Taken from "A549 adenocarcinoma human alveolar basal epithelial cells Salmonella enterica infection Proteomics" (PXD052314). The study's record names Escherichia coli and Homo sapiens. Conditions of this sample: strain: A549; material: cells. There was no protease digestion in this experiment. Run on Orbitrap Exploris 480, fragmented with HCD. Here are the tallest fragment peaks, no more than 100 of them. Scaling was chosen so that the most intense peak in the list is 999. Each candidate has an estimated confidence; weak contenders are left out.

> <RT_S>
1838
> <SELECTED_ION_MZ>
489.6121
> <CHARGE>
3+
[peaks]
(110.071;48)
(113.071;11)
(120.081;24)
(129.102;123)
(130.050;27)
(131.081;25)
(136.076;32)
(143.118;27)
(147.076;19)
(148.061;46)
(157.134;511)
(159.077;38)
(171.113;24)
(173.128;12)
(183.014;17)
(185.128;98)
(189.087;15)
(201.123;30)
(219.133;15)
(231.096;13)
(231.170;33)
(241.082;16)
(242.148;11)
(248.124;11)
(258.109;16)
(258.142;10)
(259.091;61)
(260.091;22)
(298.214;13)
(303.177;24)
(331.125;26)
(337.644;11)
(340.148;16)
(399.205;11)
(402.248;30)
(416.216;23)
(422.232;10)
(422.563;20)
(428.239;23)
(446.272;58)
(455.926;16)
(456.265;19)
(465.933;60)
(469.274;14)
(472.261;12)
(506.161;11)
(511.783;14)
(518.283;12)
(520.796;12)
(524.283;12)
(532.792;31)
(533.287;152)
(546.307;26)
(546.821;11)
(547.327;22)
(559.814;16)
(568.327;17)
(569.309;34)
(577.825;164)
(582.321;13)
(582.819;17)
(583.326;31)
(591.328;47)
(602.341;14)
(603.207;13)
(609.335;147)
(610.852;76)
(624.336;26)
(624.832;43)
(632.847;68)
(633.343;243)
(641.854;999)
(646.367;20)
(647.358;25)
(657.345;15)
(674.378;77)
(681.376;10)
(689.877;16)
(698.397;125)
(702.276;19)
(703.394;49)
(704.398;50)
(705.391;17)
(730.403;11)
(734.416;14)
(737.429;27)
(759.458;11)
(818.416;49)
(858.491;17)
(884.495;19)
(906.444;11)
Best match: AIQNRFKYARVT, very strong
Elemental formula: C66H107N21O17
Intensity explained: 61%
Backbone bonds with an ion: 8 of 11
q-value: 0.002
Order not shown by the fragments: N4-R5, A9-R10, V11-T12
Fragment ions:
* 120.081 = immonium F
* 136.076 = immonium Y
* 157.134 = a(2)+
* 185.128 = b(2)+
* 201.123 = y(2)-H2O+
* 219.133 = y(2)+
* 242.148 = internal IQ
* 428.239 = y(10)+++
* 446.272 = y(4)+
* 465.933 = y(11)+++
* 569.309 = y(9)-NH3++
* 577.825 = y(9)++
* 583.326 = b(5)+
* 591.328 = y(5)-H2O+
* 609.335 = y(5)+
* 632.847 = y(10)-H2O++
* 633.343 = y(10)-NH3++
* 641.854 = y(10)++
* 689.877 = y(11)-NH3++
* 698.397 = y(11)++
* 730.403 = b(6)+
* 737.429 = y(6)+
* 858.491 = b(7)+
* 884.495 = y(7)+
Probable second peptide in the scan: ASDGIMVARG, charge 2, m/z 488.75; its peaks: b(2)+ 159.077, y(3)+ 303.177, b(4)+ 331.125, y(4)+ 402.248, y(5)+ 533.287, y(6)+ 646.367, y(7)+ 703.394, y(8)+ 818.416